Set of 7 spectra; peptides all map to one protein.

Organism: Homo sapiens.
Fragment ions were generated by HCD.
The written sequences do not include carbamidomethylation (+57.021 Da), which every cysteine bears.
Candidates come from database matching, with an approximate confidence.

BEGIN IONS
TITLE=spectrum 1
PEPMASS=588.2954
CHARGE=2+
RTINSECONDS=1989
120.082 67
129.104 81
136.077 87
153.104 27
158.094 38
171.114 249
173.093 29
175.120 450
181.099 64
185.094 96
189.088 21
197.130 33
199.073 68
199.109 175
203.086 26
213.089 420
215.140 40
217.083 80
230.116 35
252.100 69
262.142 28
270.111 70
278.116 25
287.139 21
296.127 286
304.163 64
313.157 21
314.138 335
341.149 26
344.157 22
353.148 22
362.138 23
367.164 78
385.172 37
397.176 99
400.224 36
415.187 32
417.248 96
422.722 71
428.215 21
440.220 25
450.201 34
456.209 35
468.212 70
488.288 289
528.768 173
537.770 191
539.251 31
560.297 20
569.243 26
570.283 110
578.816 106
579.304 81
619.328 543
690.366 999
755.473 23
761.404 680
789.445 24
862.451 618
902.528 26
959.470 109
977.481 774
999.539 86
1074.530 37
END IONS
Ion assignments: 158.09 is y1-NH3; 171.11 is a2; 173.09 is int TA; 175.12 is y1; 181.10 is b2-H2O; 185.09 is int PD-CO; 189.09 is int DT-CO; 199.07 is int DT-H2O; 199.11 is b2; 203.09 is int AM; 213.09 is int PD; 217.08 is int DT; 287.14 is y2-NH3; 296.13 is b3-H2O; 304.16 is y2; 314.14 is b3; 385.17 is int PDTA; 397.18 is b4-H2O; 400.22 is y3-NH3; 415.19 is b4; 417.25 is y3; 422.72 is y8-H2O++; 456.21 is int PDTAA; 468.21 is b5-H2O; 488.29 is y4; 528.77 is y10-H2O++; 537.77 is y10++; 539.25 is b6-H2O; 619.33 is y5; 690.37 is y6; 761.40 is y7; 862.45 is y8; 959.47 is y9-H2O; 977.48 is y9; 1074.53 is y10
Rank 1: TPDTAAMALER - high, 99%

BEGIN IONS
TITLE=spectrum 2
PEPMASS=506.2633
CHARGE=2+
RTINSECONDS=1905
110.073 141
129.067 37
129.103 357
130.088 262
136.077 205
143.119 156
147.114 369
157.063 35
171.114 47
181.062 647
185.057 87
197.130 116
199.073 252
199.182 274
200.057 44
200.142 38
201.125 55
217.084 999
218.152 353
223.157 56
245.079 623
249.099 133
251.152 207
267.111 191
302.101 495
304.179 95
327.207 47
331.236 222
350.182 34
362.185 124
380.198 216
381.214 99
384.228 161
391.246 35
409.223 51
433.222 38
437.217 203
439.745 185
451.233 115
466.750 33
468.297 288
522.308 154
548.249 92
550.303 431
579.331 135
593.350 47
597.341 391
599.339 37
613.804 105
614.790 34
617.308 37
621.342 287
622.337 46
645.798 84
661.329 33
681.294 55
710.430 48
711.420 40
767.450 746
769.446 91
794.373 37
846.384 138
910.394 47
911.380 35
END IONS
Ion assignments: 110.07 is imm. H; 129.10 is y1-H2O; 130.09 is y1-NH3; 143.12 is int GL-CO; 147.11 is y1; 171.11 is int GL; 200.14 is y2-H2O; 201.13 is y2-NH3; 217.08 is a2; 218.15 is y2; 223.16 is int HL-CO; 245.08 is b2; 249.10 is int EH-H2O; 251.15 is int HL; 267.11 is int EH; 302.10 is b3; 331.24 is y3; 362.19 is int LEH-H2O; 380.20 is int LEH; 384.23 is y7++; 437.22 is int GLEH; 439.75 is y8-H2O++; 451.23 is int EHLA; 468.30 is y4; 579.33 is y5-H2O; 597.34 is y5; 681.29 is b6; 710.43 is y6; 767.45 is y7; 794.37 is b7
Rank 1: N[Deamidated]EGLEHLAK - high, 99%

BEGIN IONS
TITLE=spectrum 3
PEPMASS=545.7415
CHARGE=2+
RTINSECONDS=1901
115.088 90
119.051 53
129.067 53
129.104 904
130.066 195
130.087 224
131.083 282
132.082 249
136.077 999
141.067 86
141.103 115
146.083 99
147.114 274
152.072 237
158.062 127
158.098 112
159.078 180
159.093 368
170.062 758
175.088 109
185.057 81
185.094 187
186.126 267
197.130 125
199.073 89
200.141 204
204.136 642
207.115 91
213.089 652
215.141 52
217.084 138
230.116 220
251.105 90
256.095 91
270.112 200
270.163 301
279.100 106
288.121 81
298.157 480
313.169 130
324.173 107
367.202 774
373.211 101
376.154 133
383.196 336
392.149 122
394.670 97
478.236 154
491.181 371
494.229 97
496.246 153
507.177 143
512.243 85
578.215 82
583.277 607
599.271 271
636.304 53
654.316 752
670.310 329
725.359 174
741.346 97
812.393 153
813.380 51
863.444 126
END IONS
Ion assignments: 129.10 is y1-H2O; 130.09 is y1-NH3; 136.08 is imm. Y; 147.11 is y1; 186.13 is y2-H2O; 204.14 is y2; 230.12 is int SAA; 251.11 is a2; 270.11 is int ASE-H2O; 279.10 is b2; 288.12 is int ASE; 367.20 is y3; 478.24 is y4-H2O; 496.25 is y4; 583.28 is y5; 636.30 is y6-H2O; 654.32 is y6; 725.36 is y7; 812.39 is y8
Rank 1: YDSAASEYGK - high, 99%

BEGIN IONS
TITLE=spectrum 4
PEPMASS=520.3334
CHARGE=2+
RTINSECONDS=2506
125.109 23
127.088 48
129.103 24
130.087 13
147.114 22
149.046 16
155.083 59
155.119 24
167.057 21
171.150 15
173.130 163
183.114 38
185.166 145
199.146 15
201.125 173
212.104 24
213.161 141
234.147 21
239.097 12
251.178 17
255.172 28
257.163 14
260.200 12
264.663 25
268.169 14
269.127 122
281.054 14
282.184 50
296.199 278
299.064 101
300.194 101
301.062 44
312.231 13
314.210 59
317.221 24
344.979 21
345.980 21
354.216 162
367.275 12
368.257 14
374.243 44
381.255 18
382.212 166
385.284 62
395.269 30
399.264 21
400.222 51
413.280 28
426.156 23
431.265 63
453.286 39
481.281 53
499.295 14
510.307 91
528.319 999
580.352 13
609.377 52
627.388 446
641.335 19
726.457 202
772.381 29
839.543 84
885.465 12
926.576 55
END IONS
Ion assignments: 127.09 is int PG-CO; 129.10 is y1-H2O; 130.09 is y1-NH3; 147.11 is y1; 155.08 is int PG; 171.15 is int VV-CO; 173.13 is a2; 183.11 is b2-H2O; 185.17 is int LV-CO; 199.15 is int VV; 201.13 is b2; 212.10 is int PGG; 213.16 is int LV; 260.20 is y2; 264.66 is y6++; 269.13 is int PGGG; 296.20 is b3-H2O; 300.19 is y3-NH3; 312.23 is int LVV; 314.21 is b3; 317.22 is y3; 374.24 is y4; 382.21 is int PGGGI; 385.28 is a4; 395.27 is b4-H2O; 399.26 is int SLVV; 413.28 is b4; 431.27 is y5; 528.32 is y6; 627.39 is y7; 726.46 is y8; 839.54 is y9; 926.58 is y10
Rank 1: LSLVVPGGGIK - high, 99%

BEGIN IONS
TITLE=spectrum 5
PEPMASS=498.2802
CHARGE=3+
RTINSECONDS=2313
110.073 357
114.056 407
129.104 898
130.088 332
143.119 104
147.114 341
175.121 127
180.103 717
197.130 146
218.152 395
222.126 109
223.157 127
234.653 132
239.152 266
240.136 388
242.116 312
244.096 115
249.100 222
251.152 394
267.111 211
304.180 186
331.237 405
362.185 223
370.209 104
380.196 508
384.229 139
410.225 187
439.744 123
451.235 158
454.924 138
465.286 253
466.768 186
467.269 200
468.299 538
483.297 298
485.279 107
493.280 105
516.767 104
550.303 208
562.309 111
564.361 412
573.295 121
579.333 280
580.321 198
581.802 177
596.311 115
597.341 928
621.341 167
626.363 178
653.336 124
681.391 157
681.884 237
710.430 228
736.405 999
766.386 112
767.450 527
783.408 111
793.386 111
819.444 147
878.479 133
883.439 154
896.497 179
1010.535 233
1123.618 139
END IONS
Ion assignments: 110.07 is imm. H; 114.06 is b1; 129.10 is y1-H2O; 130.09 is y1-NH3; 147.11 is y1; 218.15 is y2; 223.16 is int HL-CO; 234.65 is y4++; 242.12 is b2; 244.10 is int NE; 249.10 is int EH-H2O; 251.15 is int HL; 267.11 is int EH; 331.24 is y3; 362.19 is int LEH-H2O; 370.21 is b3; 380.20 is int LEH; 384.23 is y7++; 439.74 is b8-H2O++; 451.24 is int EHLA; 465.29 is b4-H2O; 468.30 is y4; 483.30 is b4; 485.28 is int KINE; 493.28 is int LEHL; 562.31 is y10++; 579.33 is b5-H2O; 581.80 is b10++; 597.34 is b5; 626.36 is y11++; 681.39 is y12-H2O++; 681.88 is y12-NH3++; 710.43 is y6; 766.39 is b7-NH3; 767.45 is y7; 783.41 is b7; 878.48 is b8-H2O; 896.50 is b8; 1010.54 is y9; 1123.62 is y10
Rank 1: [Acetyl]-AQKINEGLEHLAK - high, 99%

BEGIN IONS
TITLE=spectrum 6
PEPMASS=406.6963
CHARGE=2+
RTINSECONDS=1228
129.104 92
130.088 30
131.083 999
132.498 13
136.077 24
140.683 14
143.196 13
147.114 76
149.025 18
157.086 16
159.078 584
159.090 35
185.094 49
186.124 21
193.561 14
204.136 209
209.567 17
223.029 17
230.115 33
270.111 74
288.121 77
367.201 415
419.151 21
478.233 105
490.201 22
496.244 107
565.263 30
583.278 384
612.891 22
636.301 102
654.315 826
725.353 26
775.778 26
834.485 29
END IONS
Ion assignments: 129.10 is y1-H2O; 130.09 is y1-NH3; 131.08 is a2; 136.08 is imm. Y; 147.11 is y1; 159.08 is b2; 186.12 is y2-H2O; 204.14 is y2; 230.12 is b3; 270.11 is int ASE-H2O; 288.12 is int ASE; 367.20 is y3; 478.23 is y4-H2O; 496.24 is y4; 565.26 is y5-H2O; 583.28 is y5; 636.30 is y6-H2O; 654.32 is y6; 725.35 is y7
Rank 1: SAASEYGK - high, 99%

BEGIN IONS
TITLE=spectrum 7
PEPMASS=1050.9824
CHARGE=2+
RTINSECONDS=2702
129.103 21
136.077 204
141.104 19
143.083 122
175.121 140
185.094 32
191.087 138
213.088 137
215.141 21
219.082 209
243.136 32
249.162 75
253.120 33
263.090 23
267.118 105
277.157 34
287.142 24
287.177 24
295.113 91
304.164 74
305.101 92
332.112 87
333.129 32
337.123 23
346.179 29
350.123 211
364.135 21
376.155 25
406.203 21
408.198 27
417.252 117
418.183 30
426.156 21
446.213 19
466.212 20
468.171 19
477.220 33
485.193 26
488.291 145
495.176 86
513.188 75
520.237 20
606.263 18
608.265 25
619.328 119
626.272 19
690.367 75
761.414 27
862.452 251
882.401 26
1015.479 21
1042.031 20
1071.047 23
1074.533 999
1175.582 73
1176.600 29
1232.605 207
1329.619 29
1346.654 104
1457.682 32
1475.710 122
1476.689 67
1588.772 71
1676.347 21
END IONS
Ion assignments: 136.08 is imm. Y; 143.08 is int AA; 175.12 is y1; 185.09 is int PD-CO; 191.09 is a2; 213.09 is int PD; 215.14 is int LE-CO; 219.08 is b2; 243.14 is int LE; 249.16 is int YL-CO; 263.09 is int MM; 267.12 is int MY-CO; 277.16 is int YL; 295.11 is int MY; 304.16 is y2; 332.11 is b3-H2O; 350.12 is b3; 406.20 is int YLE; 408.20 is int MYL; 417.25 is y3; 426.16 is int MMY; 485.19 is a4; 488.29 is y4; 495.18 is b4-H2O; 513.19 is b4; 608.27 is b5-H2O; 619.33 is y5; 626.27 is b5; 690.37 is y6; 862.45 is y8; 1074.53 is y10; 1175.58 is y11; 1232.61 is y12; 1329.62 is y13-NH3; 1346.65 is y13; 1457.68 is y14-H2O; 1588.77 is y15
Rank 1: SMMYLENGTPDTAAMALER - high, 99%

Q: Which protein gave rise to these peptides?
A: Gamma-soluble NSF attachment protein (NAPG, Q99747).

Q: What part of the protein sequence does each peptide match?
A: AQKINEGLEHLAK (3-15), NEGLEHLAK (7-15), YDSAASEYGK (31-40), SAASEYGK (33-40), SMMYLENGTPDTAAMALER (102-120), TPDTAAMALER (110-120), LSLVVPGGGIK (271-281).

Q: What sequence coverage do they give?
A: They account for 53 of the protein's 312 residues (17%).